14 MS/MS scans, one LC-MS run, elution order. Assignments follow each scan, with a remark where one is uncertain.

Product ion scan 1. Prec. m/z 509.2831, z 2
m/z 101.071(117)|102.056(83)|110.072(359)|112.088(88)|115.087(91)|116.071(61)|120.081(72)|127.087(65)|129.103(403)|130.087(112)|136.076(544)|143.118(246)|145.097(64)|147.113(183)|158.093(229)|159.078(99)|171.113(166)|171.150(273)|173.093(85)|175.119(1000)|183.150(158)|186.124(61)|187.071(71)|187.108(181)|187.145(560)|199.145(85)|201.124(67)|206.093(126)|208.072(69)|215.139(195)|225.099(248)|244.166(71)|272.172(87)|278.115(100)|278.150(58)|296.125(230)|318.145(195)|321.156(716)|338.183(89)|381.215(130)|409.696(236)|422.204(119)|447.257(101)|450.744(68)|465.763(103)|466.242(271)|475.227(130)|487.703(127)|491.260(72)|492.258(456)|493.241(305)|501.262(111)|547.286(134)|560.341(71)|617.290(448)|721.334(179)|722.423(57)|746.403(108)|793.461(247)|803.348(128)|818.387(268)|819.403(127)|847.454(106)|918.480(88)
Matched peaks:
147.113 → y1
447.257 → y4
560.341 → y5
746.403 → y7
847.454 → y8
171.113 → b2
129.103 → y1-H2O
130.087 → y1-NH3
201.124 → y2-NH3
450.744 → y9-H2O^2+
143.118 → a2
244.166 → a3
101.071 → Imm-Q
102.056 → Imm-E
Ranked matches:
- VATGEITQAK (90%)
Formula: C43H76N12O16
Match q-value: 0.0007

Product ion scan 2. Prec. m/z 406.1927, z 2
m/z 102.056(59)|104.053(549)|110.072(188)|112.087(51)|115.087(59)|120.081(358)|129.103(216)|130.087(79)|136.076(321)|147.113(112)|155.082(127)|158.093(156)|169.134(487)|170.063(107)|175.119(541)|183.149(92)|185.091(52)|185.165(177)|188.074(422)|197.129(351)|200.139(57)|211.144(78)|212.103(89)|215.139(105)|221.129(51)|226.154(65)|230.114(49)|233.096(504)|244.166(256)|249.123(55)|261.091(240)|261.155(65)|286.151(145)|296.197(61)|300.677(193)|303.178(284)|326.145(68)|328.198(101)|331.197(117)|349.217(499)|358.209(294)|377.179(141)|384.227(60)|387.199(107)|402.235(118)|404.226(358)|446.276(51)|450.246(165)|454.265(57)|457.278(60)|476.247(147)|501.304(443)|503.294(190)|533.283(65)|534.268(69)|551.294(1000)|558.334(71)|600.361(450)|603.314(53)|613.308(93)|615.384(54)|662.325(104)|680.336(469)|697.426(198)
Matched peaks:
175.119 → y1
303.178 → y3
404.226 → y4
551.294 → y5
680.336 → y6
261.091 → b2
158.093 → y1-NH3
286.151 → y3-NH3
387.199 → y4-NH3
533.283 → y5-H2O
534.268 → y5-NH3
662.325 → y6-H2O
233.096 → a2
212.103 → int TGA-H2O
230.114 → int TGA
102.056 → Imm-E
104.053 → Imm-M
112.087 → Imm-R-NH3
120.081 → Imm-F
Ranked matches:
- MEFTGAR (99%)
Formula: C34H54N10O11S
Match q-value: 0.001

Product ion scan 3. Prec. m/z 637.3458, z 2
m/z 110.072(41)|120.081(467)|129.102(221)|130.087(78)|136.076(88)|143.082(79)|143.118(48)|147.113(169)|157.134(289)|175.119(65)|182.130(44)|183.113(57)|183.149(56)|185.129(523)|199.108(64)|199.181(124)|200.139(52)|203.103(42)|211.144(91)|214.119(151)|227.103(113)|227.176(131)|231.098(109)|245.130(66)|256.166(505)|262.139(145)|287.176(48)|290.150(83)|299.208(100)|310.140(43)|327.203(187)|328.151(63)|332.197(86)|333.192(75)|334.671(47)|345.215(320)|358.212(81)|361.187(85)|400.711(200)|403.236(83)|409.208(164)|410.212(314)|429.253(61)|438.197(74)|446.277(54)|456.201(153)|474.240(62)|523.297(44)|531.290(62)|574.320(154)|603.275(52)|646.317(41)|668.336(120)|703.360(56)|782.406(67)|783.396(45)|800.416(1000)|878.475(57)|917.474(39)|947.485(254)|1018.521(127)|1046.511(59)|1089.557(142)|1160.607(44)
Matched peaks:
147.113 → y1
345.215 → y3
574.320 → y5
703.360 → y6
800.416 → y7
400.711 → y7^2+
947.485 → y8
1018.521 → y9
1089.557 → y10
185.129 → b2
256.166 → b3
327.203 → b4
129.102 → y1-H2O
130.087 → y1-NH3
782.406 → y7-H2O
157.134 → a2
299.208 → a4
143.082 → int AA
199.108 → int PT
203.103 → int ET-CO
214.119 → int AAA
227.103 → int PE
231.098 → int ET
245.130 → int FP
290.150 → int AAF
310.140 → int PET-H2O
328.151 → int PET
361.187 → int AAAF
120.081 → Imm-F
Ranked matches:
- LAAAFPETQPTK (99%)
Formula: C58H92N14O18
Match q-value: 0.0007

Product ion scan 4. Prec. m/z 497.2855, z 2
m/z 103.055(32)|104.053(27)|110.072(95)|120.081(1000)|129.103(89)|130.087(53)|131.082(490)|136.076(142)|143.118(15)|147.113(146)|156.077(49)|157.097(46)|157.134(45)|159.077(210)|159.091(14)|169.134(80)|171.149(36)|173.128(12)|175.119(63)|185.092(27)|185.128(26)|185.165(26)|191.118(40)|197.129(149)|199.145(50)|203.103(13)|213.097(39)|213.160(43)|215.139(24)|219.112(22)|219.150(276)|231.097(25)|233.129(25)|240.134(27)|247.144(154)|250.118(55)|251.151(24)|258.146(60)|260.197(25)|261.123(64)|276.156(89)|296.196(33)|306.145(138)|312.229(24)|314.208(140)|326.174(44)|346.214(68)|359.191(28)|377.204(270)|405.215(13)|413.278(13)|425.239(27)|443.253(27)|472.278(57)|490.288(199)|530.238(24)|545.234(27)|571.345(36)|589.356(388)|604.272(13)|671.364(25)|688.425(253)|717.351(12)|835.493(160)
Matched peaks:
147.113 → y1
276.156 → y2
377.204 → y3
490.288 → y4
589.356 → y5
688.425 → y6
835.493 → y7
159.077 → b2
306.145 → b3
405.215 → b4
129.103 → y1-H2O
130.087 → y1-NH3
258.146 → y2-H2O
359.191 → y3-H2O
472.278 → y4-H2O
571.345 → y5-H2O
131.082 → a2
171.149 → int VV-CO
185.165 → int VL-CO
191.118 → int AF-CO
197.129 → int LT-H2O
199.145 → int VV
203.103 → int TE-CO
213.160 → int VL
215.139 → int LT
219.112 → int AF
219.150 → int FV-CO
231.097 → int TE
247.144 → int FV
296.196 → int VLT-H2O
312.229 → int VVL
314.208 → int VLT
346.214 → int FVV
413.278 → int VVLT
443.253 → int VLTE
120.081 → Imm-F
Ranked matches:
- SAFVVLTEK (99%)
Formula: C46H76N10O14
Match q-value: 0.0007

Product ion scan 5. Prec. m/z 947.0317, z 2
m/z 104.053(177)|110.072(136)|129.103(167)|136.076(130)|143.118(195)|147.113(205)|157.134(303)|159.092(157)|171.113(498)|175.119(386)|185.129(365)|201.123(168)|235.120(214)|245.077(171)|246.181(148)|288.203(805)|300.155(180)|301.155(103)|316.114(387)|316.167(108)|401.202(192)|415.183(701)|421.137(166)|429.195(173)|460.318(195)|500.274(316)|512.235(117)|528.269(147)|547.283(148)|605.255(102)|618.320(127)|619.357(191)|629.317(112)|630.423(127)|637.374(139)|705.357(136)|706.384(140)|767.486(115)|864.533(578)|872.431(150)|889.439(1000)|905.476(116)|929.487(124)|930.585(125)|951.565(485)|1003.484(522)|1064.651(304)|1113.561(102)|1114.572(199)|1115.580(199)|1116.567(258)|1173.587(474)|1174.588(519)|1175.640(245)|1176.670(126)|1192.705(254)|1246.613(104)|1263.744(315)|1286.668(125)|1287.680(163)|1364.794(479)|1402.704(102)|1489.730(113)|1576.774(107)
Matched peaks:
147.113 → y1
246.181 → y2
460.318 → y4
630.423 → y6
767.486 → y7
864.533 → y8
951.565 → y9
1064.651 → y10
1192.705 → y11
1263.744 → y12
1364.794 → y13
171.113 → b2
300.155 → b3
415.183 → b4
528.269 → b5
629.317 → b6
129.103 → y1-H2O
143.118 → a2
500.274 → a5
316.114 → int AED
401.202 → int DITA
619.357 → int PHAVTL
110.072 → Imm-H
Ranked matches:
- VAEDITAQLSPHAVTLVK as its M+1 isotope (99%)
Formula: C84H142N22O27
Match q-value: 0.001

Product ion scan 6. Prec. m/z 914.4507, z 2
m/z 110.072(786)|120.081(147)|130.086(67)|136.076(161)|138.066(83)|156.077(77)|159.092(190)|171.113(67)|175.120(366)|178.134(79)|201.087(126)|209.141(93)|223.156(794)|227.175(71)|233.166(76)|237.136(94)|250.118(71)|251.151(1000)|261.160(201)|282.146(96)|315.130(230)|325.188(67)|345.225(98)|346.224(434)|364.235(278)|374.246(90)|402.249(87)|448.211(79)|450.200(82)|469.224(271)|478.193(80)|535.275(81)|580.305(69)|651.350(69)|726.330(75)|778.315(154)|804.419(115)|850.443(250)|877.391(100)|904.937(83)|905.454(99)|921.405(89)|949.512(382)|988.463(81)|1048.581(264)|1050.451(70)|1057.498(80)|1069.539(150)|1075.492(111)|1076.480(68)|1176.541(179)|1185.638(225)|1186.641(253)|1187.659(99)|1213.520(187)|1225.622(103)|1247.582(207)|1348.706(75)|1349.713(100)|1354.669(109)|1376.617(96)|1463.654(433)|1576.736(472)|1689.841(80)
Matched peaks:
175.120 → y1
345.225 → y3
850.443 → y8
949.512 → y9
1048.581 → y10
1185.638 → y11
1348.706 → y12
201.087 → b2
315.130 → b3
478.193 → b4
778.315 → b6
877.391 → b7
1176.541 → b10-H2O
1463.654 → b13-H2O
450.200 → a4
904.937 → precursor-NH3^2+
110.072 → Imm-H
120.081 → Imm-F
136.076 → Imm-Y
1186.641 → y11 iso1
1349.713 → y12 iso1
Ranked matches:
- AENYYHVVAFTGEGLR as its M+2 isotope (99%)
Formula: C83H120N22O25
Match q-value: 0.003
Probable co-eluting peptide: HLISEATSYVAADYMR/2 at m/z 913.94, with b2 251.151, b3 364.235, y3 469.224, b6 651.350, y6 726.330, y8 988.463, y9 1075.492, y11 1247.582, y12 1376.617, y14 1576.736

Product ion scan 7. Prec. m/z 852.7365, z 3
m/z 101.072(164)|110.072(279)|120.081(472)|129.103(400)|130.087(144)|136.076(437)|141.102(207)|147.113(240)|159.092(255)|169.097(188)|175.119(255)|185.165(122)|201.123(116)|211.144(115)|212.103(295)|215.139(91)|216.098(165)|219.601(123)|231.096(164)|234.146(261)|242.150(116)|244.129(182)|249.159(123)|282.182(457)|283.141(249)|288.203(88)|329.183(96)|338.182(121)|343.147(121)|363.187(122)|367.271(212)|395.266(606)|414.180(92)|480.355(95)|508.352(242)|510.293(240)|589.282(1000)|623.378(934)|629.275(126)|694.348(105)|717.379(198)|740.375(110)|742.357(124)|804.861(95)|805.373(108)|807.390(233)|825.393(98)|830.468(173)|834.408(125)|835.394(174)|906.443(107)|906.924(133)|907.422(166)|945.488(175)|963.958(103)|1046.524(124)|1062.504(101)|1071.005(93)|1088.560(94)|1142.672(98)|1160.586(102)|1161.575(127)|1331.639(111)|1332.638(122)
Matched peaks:
147.113 → y1
234.146 → y2
363.187 → y3
589.282 → y5
717.379 → y6
830.468 → y7
945.488 → y8
1160.586 → y10
1331.639 → y12
825.393 → y15^2+
906.924 → y16^2+
1071.005 → y19^2+
169.097 → b2
283.141 → b3
414.180 → b4
629.275 → b6
742.357 → b7
129.103 → y1-H2O
130.087 → y1-NH3
1062.504 → y19-NH3^2+
141.102 → a2
329.183 → int SQL
343.147 → int PNM
101.072 → Imm-Q
120.081 → Imm-F
136.076 → Imm-Y
907.422 → y16^2+ iso1
1332.638 → y12 iso1
Ranked matches:
- APNMSQLYGNFGNNTDLKPEESK as its M+2 isotope (98%)
Formula: C109H168N30O39S
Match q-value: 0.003

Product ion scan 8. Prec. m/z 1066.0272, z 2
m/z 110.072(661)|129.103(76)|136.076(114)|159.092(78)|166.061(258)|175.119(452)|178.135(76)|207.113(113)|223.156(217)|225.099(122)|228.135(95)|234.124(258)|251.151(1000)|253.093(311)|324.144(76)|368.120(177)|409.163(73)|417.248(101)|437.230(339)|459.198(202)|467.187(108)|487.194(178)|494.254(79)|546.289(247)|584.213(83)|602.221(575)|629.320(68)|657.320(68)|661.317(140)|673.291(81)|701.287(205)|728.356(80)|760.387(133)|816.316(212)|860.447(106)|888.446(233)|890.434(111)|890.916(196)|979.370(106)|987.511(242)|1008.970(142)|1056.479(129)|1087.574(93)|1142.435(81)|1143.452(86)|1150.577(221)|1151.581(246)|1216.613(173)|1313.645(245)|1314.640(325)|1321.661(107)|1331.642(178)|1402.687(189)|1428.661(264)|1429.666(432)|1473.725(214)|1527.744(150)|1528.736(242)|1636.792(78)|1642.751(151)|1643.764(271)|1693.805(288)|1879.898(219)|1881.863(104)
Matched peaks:
175.119 → y1
860.447 → y7
1087.574 → y9
1216.613 → y10
1331.642 → y11
1402.687 → y12
1473.725 → y13
1636.792 → y14
1693.805 → y15
1879.898 → y16
1008.970 → y17^2+
251.151 → b2
437.230 → b3
494.254 → b4
657.320 → b5
728.356 → b6
1313.645 → y11-H2O
1314.640 → y11-NH3
223.156 → a2
629.320 → a5
228.135 → int NL
324.144 → int HW
110.072 → Imm-H
136.076 → Imm-Y
159.092 → Imm-W
Ranked matches:
- LHWGYAADENLSNEELIR as its M+1 isotope (90%)
Formula: C94H140N26O31
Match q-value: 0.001

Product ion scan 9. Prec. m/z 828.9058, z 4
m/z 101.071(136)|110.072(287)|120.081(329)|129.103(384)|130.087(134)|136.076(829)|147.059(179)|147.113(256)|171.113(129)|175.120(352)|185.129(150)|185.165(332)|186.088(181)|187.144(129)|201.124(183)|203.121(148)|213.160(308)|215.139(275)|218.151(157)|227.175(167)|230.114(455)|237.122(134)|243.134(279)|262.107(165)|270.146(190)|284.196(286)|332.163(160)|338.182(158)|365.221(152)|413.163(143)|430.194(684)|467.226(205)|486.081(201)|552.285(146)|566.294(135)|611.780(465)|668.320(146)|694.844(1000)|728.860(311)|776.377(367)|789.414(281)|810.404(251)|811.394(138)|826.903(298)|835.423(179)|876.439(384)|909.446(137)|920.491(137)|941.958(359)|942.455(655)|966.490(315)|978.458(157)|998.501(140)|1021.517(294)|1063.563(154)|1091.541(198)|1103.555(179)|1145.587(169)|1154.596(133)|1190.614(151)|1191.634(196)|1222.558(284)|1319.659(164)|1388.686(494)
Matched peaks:
175.120 → y1
810.404 → y6
966.490 → y8
1103.555 → y9
552.285 → y9^2+
1388.686 → y12
694.844 → y12^2+
776.377 → y13^2+
826.903 → y14^2+
876.439 → y15^2+
941.958 → y16^2+
998.501 → y17^2+
942.455 → b9
270.146 → b5-NH3^2+
332.163 → int MVT
101.071 → Imm-Q
110.072 → Imm-H
136.076 → Imm-Y
Ranked matches:
- VKAEQAGEELSC[+71.0371]IMVTYPSTHGVYEETIR as its M+1 isotope (90%)
Formula: C143H227N37O49S2
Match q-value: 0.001

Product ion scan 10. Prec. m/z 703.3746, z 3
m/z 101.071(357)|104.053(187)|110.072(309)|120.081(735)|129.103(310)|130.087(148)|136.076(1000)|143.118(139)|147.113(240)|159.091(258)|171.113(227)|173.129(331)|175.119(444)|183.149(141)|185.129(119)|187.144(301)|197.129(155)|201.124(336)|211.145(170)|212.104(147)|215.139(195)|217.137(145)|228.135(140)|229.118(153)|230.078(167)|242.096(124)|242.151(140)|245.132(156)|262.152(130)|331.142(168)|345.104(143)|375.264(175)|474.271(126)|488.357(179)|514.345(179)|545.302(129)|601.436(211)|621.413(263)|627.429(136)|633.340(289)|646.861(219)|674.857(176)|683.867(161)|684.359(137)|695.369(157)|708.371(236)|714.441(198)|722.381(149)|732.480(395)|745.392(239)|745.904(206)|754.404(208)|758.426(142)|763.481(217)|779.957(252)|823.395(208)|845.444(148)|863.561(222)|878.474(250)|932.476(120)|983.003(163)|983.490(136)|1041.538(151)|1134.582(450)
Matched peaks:
175.119 → y1
474.271 → y4
545.302 → y5
708.371 → y6
823.395 → y7
1134.582 → y10
331.142 → b3
242.151 → int AGI
101.071 → Imm-Q
104.053 → Imm-M
136.076 → Imm-Y
Ranked matches:
- MAQVLSTIQPTLDYAGIER as its M+2 isotope (90%)
Formula: C92H152N24O30S
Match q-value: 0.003

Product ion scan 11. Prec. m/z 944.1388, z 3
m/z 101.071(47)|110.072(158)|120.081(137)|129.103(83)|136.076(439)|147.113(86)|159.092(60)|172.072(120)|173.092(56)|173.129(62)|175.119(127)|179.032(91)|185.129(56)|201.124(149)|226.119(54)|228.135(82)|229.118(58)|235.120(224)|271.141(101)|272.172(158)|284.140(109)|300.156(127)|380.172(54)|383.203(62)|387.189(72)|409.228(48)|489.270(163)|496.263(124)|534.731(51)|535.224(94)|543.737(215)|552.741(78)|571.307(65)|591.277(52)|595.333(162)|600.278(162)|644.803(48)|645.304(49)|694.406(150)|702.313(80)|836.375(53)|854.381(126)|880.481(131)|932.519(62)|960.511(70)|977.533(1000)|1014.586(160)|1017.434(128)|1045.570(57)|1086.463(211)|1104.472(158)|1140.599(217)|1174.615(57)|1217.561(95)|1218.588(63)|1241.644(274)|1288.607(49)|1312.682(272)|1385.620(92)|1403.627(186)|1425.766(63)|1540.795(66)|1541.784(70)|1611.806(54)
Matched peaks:
175.119 → y1
272.172 → y2
409.228 → y3
496.263 → y4
595.333 → y5
694.406 → y6
880.481 → y7
977.533 → y8
489.270 → y8^2+
1140.599 → y9
1241.644 → y10
1312.682 → y11
1425.766 → y12
1540.795 → y13
235.120 → b2
854.381 → b8
1104.472 → b10
552.741 → b10^2+
1217.561 → b11
1288.607 → b12
644.803 → b12^2+
1403.627 → b13
702.313 → b13^2+
960.511 → y8-NH3
380.172 → b3-H2O
836.375 → b8-H2O
1086.463 → b10-H2O
543.737 → b10-H2O^2+
600.278 → b11-H2O^2+
1385.620 → b13-H2O
173.092 → int AT
173.129 → int SI-CO
185.129 → int IA
201.124 → int SI
228.135 → int LGG
229.118 → int DI
284.140 → int PW
300.156 → int IAD
387.189 → int SIAD
110.072 → Imm-H
136.076 → Imm-Y
159.092 → Imm-W
645.304 → b12^2+ iso1
Ranked matches:
- HPYLGGDNYSIADIATYPWVVSHPR as its M+2 isotope (99%)
Formula: C131H186N34O37
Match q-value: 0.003

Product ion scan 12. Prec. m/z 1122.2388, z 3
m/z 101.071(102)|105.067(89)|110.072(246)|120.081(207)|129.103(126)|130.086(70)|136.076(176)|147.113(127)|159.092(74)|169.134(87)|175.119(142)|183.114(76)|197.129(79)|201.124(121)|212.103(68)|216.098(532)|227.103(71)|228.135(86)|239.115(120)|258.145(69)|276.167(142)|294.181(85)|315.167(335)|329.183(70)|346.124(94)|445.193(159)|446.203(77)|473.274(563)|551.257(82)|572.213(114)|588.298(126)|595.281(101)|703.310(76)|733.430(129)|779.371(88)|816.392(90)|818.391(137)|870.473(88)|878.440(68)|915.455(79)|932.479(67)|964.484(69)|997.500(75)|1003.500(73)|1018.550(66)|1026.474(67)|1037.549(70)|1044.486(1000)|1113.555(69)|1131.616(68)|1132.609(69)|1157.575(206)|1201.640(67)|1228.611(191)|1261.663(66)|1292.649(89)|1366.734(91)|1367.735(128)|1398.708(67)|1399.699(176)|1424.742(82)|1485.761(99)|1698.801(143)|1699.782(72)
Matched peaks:
147.113 → y1
473.274 → y4
588.298 → y5
818.391 → y7
1044.486 → y9
1157.575 → y10
1228.611 → y11
1398.708 → y13
1485.761 → y14
216.098 → b2
315.167 → b3
446.203 → b4
703.310 → b7
816.392 → b8
915.455 → b9
129.103 → y1-H2O
130.086 → y1-NH3
258.145 → y2-NH3
228.135 → y4-H2O^2+
1026.474 → y9-H2O
1003.500 → b20-NH3^2+
183.114 → int LS-H2O
201.124 → int LS
227.103 → int PE
329.183 → int SGLA
346.124 → int TED
101.071 → Imm-Q
110.072 → Imm-H
Ranked matches:
- SQVMADALVAQLAHSENLSGLALPETEDPTQK as its M+1 isotope (95%)
Formula: C143H235N39O52S
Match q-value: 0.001

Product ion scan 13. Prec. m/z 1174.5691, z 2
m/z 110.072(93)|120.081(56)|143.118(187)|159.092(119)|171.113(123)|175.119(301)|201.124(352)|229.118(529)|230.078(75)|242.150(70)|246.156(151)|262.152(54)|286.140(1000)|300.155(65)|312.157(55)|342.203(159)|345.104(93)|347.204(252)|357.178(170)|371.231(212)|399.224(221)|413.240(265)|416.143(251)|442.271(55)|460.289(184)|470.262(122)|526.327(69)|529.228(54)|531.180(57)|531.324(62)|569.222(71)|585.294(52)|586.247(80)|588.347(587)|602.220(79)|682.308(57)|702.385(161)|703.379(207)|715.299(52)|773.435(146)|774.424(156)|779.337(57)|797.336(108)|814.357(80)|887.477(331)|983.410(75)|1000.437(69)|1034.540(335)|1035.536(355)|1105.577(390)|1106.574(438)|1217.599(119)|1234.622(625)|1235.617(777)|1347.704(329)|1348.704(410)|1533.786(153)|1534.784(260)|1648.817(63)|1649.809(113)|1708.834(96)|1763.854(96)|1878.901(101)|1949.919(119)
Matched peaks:
175.119 → y1
246.156 → y2
347.204 → y3
460.289 → y4
531.324 → y5
588.347 → y6
702.385 → y7
773.435 → y8
887.477 → y9
1034.540 → y10
1105.577 → y11
1234.622 → y12
1347.704 → y13
1533.786 → y14
1648.817 → y15
229.118 → b2
286.140 → b3
399.224 → b4
470.262 → b5
585.294 → b6
814.357 → b8
1000.437 → b9
1217.599 → y12-NH3
682.308 → b7-NH3
797.336 → b8-NH3
983.410 → b9-NH3
201.124 → a2
371.231 → a4
143.118 → int LG-CO
171.113 → int LG
230.078 → int DN
242.150 → int GIA
300.155 → int IAD
345.104 → int DND
357.178 → int GIAD
416.143 → int ADND
120.081 → Imm-F
159.092 → Imm-W
1035.536 → y10 iso1
1106.574 → y11 iso1
1235.617 → y12 iso1
1348.704 → y13 iso1
1534.784 → y14 iso1
1649.809 → y15 iso1
Ranked matches:
- DLGIADNDWIEAFNANGALTAR as its M+1 isotope (95%)
Formula: C102H155N29O35
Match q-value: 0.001

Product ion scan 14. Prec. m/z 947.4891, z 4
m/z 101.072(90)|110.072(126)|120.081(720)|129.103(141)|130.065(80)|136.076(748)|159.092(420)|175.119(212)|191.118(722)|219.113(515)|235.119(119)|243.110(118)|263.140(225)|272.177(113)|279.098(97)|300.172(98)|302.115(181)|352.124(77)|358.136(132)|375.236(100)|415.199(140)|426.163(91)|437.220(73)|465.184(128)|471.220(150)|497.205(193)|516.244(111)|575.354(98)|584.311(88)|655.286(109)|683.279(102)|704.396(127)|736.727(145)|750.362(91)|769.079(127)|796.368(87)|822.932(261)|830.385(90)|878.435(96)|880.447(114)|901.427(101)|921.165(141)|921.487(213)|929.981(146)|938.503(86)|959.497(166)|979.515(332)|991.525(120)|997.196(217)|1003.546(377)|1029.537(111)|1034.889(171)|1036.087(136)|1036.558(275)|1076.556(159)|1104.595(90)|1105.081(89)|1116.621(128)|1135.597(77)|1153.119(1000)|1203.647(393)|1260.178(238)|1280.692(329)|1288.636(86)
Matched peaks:
175.119 → y1
1036.558 → y18^2+
1105.081 → y19^2+
219.113 → b2
497.205 → b4
683.279 → b5
796.368 → b6
921.487 → y16-H2O^2+
191.118 → a2
655.286 → a5
415.199 → int DWL
426.163 → int FYD
101.072 → Imm-Q
110.072 → Imm-H
120.081 → Imm-F
136.076 → Imm-Y
159.092 → Imm-W
Ranked matches:
- AFYDWLLDN[+0.9840]QLTPHLVVDVTRPDVLVPM[+15.9949]EFAR (25%)
- AFYDWLLDNQLTPHLVVDVTRPDVLVPM[+15.9949]EFAR as its M+1 isotope (25%)
- AFYDWLLDNQ[+0.9840]LTPHLVVDVTRPDVLVPM[+15.9949]EFAR (5%)
- GHHTDIAIILGLAGNMPDTVDIDSIPGFIRDVEQR as its M+1 isotope (5%)
- anything else (40%)

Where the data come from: The protease here was trypsin. Instrument for these spectra: Q Exactive.